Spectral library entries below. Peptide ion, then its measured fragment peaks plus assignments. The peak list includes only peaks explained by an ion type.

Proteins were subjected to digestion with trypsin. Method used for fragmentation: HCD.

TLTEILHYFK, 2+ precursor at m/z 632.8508
110.0706	13	imm H
120.0804	26	imm F
129.1017	32	y1-H2O
130.0862	7	y1-NH3
136.0752	34	imm Y
147.1122	18	y1
187.1436	100	a2
215.1383	39	b2
231.0975	11	int TE
294.1806	12	y2
445.2206	7	b4
457.2452	11	y3
525.7863	23	y8(2+)
594.3064	34	y4
624.3338	10	parent-NH3(2+)
707.3889	21	y5
820.4670	22	y6
949.5154	14	y7
1050.5602	70	y8
Probability: 0.99

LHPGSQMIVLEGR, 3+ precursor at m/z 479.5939
104.0524	9	imm M
110.0707	14	imm H
175.1187	22	y1
232.1404	24	y2
251.1503	10	b2
361.1850	24	y3
370.1696	8	int PGSQ
474.2672	66	y4
573.3353	100	y5
602.3079	11	b6-H2O
620.3152	37	b6
686.4199	22	y6
751.3560	47	b7
864.4416	17	b8
Probability: 0.99

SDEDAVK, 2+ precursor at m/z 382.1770
72.0804	17	imm V
84.0441	10	imm E-H2O
84.0802	91	imm K-NH3
129.1016	100	y1-H2O
130.0854	60	y1-NH3
147.1120	94	y1
175.0703	30	a2
203.0658	25	b2
246.1811	16	y2
316.1129	14	int EDA
317.2171	16	y3
360.1028	13	int DED
431.1403	17	int DEDA
432.2423	15	y4
543.2773	11	y5-H2O
561.2859	22	y5
676.3199	19	y6
Probability: 0.99

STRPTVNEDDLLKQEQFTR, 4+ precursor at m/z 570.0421
173.1283	36	int TV-CO
201.1223	23	int TV
345.1839	34	b3
468.7516	38	y7(2+)
525.2891	100	y8(2+)
534.2730	30	y4-NH3
543.2886	63	b5
551.3028	39	y4
581.8327	41	y9(2+)
614.3648	34	a6
639.3463	59	y10(2+)
642.3532	82	b6
680.3338	31	y5
696.8568	76	y11(2+)
697.3583	85	y11(2+) isotope
752.3832	36	y12-H2O(2+)
756.3933	35	b7
761.3665	47	y12(2+)
799.4166	82	b14(2+)
808.3947	97	y6
809.8967	38	y13-NH3(2+)
818.4099	70	y13(2+)
936.4927	58	y7
Probability: 0.99

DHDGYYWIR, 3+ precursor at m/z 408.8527
86.0961	3	imm L/I
110.0704	6	imm H
136.0744	100	imm Y
158.0925	3	y1-NH3
159.0906	29	imm W
175.1177	27	y1
225.0958	3	a2
229.1304	13	y3-NH3(2+)
253.0925	27	b2
271.1755	4	y2-NH3
288.2028	38	y2
368.1211	14	b3
407.1297	6	b4-H2O
425.1430	32	b4
474.2817	75	y3
560.2111	28	a5
588.2030	24	b5
637.3434	14	y4
751.2624	4	b6
Probability: 0.99